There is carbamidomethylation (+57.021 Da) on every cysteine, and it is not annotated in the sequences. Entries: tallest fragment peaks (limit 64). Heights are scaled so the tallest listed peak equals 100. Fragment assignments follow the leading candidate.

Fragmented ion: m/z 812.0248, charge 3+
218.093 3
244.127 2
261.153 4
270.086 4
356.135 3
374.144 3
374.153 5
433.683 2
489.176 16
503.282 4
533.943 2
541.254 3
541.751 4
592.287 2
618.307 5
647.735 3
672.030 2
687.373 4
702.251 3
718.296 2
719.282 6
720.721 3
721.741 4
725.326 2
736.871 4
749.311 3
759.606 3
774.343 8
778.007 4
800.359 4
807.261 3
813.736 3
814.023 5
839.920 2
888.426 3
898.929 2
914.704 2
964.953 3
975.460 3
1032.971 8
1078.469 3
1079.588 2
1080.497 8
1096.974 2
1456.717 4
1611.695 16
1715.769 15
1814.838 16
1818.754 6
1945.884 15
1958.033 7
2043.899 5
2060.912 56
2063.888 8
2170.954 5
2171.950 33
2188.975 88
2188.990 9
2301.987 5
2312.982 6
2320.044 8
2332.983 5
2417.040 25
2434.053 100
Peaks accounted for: y2 +NK 261.153 | y4 +EI 503.282 | y5 +D 618.307 | y13 1715.769 | y14 +V 1814.838 | y15 +M 1945.884 | y16 +D 2060.912 | y17 +Q 2188.975 | y18 +M 2320.044 | b3 +NMQ 374.153 | b4 +D 489.176 | b6 +MV 719.282 | y2-NH3 244.127 | y14-H2O^2+ 898.929 | y16-NH3 2043.899 | y17-H2O 2170.954 | y17-NH3 2171.950 | y18-H2O 2301.987 | b3-H2O 356.135 | b6-NH3 702.251 | b17-H2O^2+ 1078.469 | a2 218.093 | p 2434.053
Candidate peptides:
1. NMQDMVEDYRNKYEDEINK (prob. 0.99)
Molecular formula: C101H156N28O38S2
Precursor mass error: -2.1 ppm
Bond coverage: 9 of 18
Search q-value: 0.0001
Protein: Keratin, type II cytoskeletal 1 (KRT1, P04264)
Residues: 258-276
Species: Homo sapiens
Precursor neutral mass: 2433.053 Da
Order not fixed by the main ion series: E7-E14, E16-I17, N18-K19

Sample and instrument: Sampled organism(s): Homo sapiens. Peptides were produced with trypsin as the protease.